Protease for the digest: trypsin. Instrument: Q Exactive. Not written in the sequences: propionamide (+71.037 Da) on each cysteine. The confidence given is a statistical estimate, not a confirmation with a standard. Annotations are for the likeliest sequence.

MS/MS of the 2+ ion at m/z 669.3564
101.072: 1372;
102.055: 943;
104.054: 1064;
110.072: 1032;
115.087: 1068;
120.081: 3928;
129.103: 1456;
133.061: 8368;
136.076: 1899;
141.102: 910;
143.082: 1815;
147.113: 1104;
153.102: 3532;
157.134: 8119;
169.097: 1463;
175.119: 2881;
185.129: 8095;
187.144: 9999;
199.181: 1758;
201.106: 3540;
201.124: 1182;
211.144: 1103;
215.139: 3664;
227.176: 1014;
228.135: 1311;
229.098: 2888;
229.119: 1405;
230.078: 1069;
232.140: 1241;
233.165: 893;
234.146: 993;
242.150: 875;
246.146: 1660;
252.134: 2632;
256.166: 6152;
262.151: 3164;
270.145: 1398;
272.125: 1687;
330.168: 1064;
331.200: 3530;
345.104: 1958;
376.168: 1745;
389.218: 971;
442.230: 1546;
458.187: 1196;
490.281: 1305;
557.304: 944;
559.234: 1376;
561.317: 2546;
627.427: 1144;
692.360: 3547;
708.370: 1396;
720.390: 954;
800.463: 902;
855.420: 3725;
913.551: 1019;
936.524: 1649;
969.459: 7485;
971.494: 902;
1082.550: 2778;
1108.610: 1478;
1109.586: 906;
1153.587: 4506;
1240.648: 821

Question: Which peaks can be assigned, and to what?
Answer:
y1 +R: 175.119
y4 +ALM: 490.281
y5 +A: 561.317
y6 +M: 692.360
y7 +Y: 855.420
y8 +N: 969.459
y9 +I: 1082.550
y10 +A: 1153.587
b2 +AI: 185.129
b3 +A: 256.166
a2: 157.134
imm M: 104.054
imm Y: 136.076

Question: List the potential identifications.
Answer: AIAINYMAALMR
How sure: near certain, 99%
Next best: none

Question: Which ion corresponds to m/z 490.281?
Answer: The identity of the m/z 490.281 peak is y4: the last 4 residues (ALMR), charge 1+.

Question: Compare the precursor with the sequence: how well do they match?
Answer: Theoretical m/z 669.3571; mass error -1.0 ppm.

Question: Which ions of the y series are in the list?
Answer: y1, y4, y5, y6, y7, y8, y9 and y10.